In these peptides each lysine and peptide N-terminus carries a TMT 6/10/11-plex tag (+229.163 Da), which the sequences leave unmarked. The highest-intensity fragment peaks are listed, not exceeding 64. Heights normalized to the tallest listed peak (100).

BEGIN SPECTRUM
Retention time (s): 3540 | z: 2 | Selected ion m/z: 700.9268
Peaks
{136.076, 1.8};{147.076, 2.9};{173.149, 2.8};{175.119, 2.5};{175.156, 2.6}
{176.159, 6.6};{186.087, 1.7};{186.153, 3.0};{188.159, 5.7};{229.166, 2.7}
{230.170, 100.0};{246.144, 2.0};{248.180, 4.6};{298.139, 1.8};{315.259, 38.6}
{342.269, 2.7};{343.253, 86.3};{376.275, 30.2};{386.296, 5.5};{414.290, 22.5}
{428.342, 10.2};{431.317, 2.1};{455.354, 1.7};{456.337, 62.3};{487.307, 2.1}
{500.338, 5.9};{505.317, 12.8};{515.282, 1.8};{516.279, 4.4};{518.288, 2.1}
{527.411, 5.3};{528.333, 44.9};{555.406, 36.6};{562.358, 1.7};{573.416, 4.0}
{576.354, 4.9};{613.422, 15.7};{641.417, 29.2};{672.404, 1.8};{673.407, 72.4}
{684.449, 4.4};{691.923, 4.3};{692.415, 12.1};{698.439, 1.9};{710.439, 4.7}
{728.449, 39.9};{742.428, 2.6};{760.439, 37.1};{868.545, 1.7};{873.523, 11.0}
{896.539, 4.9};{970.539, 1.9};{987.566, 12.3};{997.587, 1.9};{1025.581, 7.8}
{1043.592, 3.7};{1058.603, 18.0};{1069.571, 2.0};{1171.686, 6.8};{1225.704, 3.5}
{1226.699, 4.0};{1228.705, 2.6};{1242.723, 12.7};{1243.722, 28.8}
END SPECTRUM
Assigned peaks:
| m/z | ion |
|---|---|
| 186.087 | internal AN |
| 230.170 | whole tag |
| 298.139 | internal PAE |
| 315.259 | a1 |
| 343.253 | b1 |
| 376.275 | y1 |
| 386.296 | a2 |
| 414.290 | b2 |
| 487.307 | y2-18 |
| 500.338 | a3 |
| 505.317 | y2 |
| 528.333 | b3 |
| 576.354 | y3 |
| 613.422 | a4 |
| 641.417 | b4 |
| 673.407 | y4 |
| 691.923 | p-18^2 |
| 692.415 | p-17^2 |
| 710.439 | b5-18 |
| 728.449 | b5 |
| 742.428 | y5-18 |
| 760.439 | y5 |
| 868.545 | a7 |
| 873.523 | y6 |
| 896.539 | b7 |
| 970.539 | y7-17 |
| 987.566 | y7 |
| 997.587 | a8 |
| 1025.581 | b8 |
| 1058.603 | y8 |
Proposed sequence: LANLSPAEK
Confidence: very strong
Molecular formula: C57[13C]8H111N13[15N]2O18
Error: -3.6 ppm
Share of listed intensity explained: 72%
Cleavages seen: 8 of 8
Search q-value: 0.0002
Stretches of unproven order: none

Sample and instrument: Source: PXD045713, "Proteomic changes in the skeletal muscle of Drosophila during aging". In terms of species, the sample is from Drosophila melanogaster. Experimental condition: run type: fraction series; strain: w1118; material: thorax (skeletal muscle), male; mixed conditions: age 1 week and 8 weeks; fraction: 1. Enzyme: trypsin. MS2 spectra: HCD, acquired on Orbitrap Fusion.